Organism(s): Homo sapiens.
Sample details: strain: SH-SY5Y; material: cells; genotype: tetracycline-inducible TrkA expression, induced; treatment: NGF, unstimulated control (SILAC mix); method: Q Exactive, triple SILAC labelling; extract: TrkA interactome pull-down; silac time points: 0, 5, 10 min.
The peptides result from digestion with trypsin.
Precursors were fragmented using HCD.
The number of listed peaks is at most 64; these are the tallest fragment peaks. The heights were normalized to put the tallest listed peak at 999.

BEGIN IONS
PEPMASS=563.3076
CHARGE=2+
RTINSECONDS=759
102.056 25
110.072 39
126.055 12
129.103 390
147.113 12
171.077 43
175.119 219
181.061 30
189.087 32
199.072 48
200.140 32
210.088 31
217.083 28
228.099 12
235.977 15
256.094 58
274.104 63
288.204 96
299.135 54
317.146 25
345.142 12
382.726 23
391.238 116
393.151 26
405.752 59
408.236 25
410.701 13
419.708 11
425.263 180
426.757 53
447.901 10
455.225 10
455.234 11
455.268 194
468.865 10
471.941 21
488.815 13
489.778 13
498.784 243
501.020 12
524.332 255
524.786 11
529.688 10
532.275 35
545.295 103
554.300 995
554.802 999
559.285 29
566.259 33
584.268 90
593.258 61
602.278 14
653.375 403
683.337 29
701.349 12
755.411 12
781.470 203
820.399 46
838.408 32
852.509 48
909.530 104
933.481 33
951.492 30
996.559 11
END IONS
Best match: ESGAKEVHIR, firm
PTMs: none | Molecular formula: C47H80N16O16 | Theoretical neutral mass: 1124.5938 Da | Matched intensity: 82% | Protein: Amidophosphoribosyltransferase (PPAT, Q06203) | Residues: 407-416 | Taxon: Homo sapiens | Precursor neutral mass: 1124.601 Da | Residues whose order the peaks leave open: none
Matched peaks: 102.056 a1 | 110.072 imm H | 175.119 y1 | 189.087 a2 | 199.072 b2-H2O | 200.140 internal AK | 217.083 b2 | 256.094 b3-H2O | 274.104 b3 | 288.204 y2 | 317.146 a4 | 345.142 b4 | 382.726 y6-NH3++ | 391.238 y6++ | 408.236 y3-NH3 | 410.701 b8-H2O++ | 419.708 b8++ | 425.263 y3 | 426.757 y7++ | 455.225 b5-H2O | 455.268 y8++ | 489.778 y9-H2O++ | 498.784 y9++ | 524.332 y4 | 554.300 parent-H2O++ | 554.802 parent-H2O++ isotope | 584.268 b6-H2O | 602.278 b6 | 653.375 y5 | 683.337 b7-H2O | 701.349 b7 | 781.470 y6 | 820.399 b8-H2O | 838.408 b8 | 852.509 y7 | 909.530 y8 | 933.481 b9-H2O | 951.492 b9 | 996.559 y9